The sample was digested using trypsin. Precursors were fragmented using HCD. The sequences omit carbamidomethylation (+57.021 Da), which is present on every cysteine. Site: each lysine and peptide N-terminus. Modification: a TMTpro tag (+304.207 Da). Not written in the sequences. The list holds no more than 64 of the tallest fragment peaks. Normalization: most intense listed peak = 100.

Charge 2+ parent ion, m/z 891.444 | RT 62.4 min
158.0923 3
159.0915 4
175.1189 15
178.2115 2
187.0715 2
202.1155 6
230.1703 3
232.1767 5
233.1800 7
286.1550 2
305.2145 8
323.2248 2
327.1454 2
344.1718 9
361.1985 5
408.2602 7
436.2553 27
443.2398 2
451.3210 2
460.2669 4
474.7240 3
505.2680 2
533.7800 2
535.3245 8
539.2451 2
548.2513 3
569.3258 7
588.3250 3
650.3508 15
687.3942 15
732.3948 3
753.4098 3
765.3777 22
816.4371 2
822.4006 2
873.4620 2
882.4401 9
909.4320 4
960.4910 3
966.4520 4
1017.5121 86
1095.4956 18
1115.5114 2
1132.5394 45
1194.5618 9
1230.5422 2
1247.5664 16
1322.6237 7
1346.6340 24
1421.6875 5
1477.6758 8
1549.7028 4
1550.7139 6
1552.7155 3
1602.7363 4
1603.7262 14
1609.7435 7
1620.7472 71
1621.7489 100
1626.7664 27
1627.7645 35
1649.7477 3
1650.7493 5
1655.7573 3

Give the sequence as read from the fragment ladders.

Taking the precursor at m/z 891.444 with its charge of 2+, we get a neutral mass of 1780.873 Da.

y ions: C-terminus first, starting mass water plus a proton (19.018):
y1 175.1189: +156.1011 = R
y2 361.1985: +186.0796 = W
y3 460.2669: +99.0684 = V
y4 588.3250: +128.0581 = Q
y5 687.3942: +99.0692 = V
y6 816.4371: +129.0429 = E
y7 873.4620: +57.0249 = G
y8 960.4910: +87.0290 = S
y9 1017.5121: +57.0211 = G
y10 1132.5394: +115.0273 = D
y11 1247.5664: +115.0270 = D
y12 1346.6340: +99.0676 = V
Taking the last y ion from MH+ leaves 435.25 = M with the terminal +304.21

Beginning at a proton (1.007), read the b ions from the N-terminus:
b1 436.2553: +435.2480 = M with the terminal +304.21
b2 535.3245: +99.0692 = V
b3 650.3508: +115.0263 = D
b4 765.3777: +115.0269 = D
b5 822.4006: +57.0229 = G
b6 909.4320: +87.0314 = S
b7 966.4520: +57.0200 = G
b8 1095.4956: +129.0436 = E
b9 1194.5618: +99.0662 = V
b10 1322.6237: +128.0619 = Q
b11 1421.6875: +99.0638 = V
Last b ion to whole peptide (MH+, less water): 342.18 = a gap that may be R + W (this step gives no order)

The peptide MVDDGSGEVQVWR is the match, with a theoretical mass of 1780.874 Da.

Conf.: almost certain
Identified fragments: 175.1189 (y(1)), 361.1985 (y(2)), 460.2669 (y(3)), 588.3250 (y(4)), 687.3942 (y(5)), 816.4371 (y(6)), 873.4620 (y(7)), 960.4910 (y(8)), 1017.5121 (y(9)), 1132.5394 (y(10)), 1247.5664 (y(11)), 1346.6340 (y(12)), 436.2553 (b(1)), 535.3245 (b(2)), 650.3508 (b(3)), 765.3777 (b(4)), 822.4006 (b(5)), 909.4320 (b(6)), 966.4520 (b(7)), 1095.4956 (b(8)), 1194.5618 (b(9)), 1322.6237 (b(10)), 1421.6875 (b(11)), 158.0923 (y(1)-NH3), 344.1718 (y(2)-NH3), 443.2398 (y(3)-NH3), 1115.5114 (y(10)-NH3), 1230.5422 (y(11)-NH3), 408.2602 (a(1)), 882.4401 (precursor-H2O^2), 187.0715 (int. GE), 286.1550 (int. VW), 159.0915 (immonium W), 305.2145 (cleaved tag)